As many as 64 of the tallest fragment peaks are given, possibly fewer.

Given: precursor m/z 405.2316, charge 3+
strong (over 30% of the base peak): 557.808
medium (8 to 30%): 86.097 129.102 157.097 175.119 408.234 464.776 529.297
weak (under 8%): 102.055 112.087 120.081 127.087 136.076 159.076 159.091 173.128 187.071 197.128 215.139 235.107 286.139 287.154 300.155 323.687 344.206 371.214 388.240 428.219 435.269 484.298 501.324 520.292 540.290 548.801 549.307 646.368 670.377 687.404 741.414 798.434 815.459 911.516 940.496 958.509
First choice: VGELGAWIGRR
Est. probability: 0.99
Chemical formula: C54H88N18O14 | Monoisotopic mass: 1212.6727 Da | Error: +0.2 ppm | Share of listed intensity explained: 86% | Bond coverage: 8 of 10
Annotation:
- 175.119: y1 +R
- 388.240: y3 +GR
- 501.324: y4 +I
- 687.404: y5 +W
- 344.206: y5 2+
- 815.459: y7 +GA
- 408.234: y7 2+
- 464.776: y8 2+ +L
- 529.297: y9 2+ +E
- 557.808: y10 2+ +G
- 157.097: b2 +VG
- 286.139: b3 +E
- 520.292: b10 2+
- 371.214: y3-NH3
- 484.298: y4-NH3
- 670.377: y5-NH3
- 741.414: y6-NH3
- 798.434: y7-NH3
- 911.516: y8-NH3
- 548.801: y10-H2O 2+
- 129.102: a2
- 159.076: internal GE-CO
- 187.071: internal GE
- 300.155: internal GEL
- 86.097: L/I immonium
- 102.055: E immonium
- 112.087: R-NH3 immonium
- 159.091: W immonium

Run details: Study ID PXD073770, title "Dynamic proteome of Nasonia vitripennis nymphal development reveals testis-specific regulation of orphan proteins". The sample was prepared from Nasonia vitripennis. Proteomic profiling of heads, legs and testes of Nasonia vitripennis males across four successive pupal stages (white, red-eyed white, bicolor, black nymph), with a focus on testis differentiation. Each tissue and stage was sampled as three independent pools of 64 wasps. Digestion: trypsin. Instrument of acquisition: Q Exactive HF.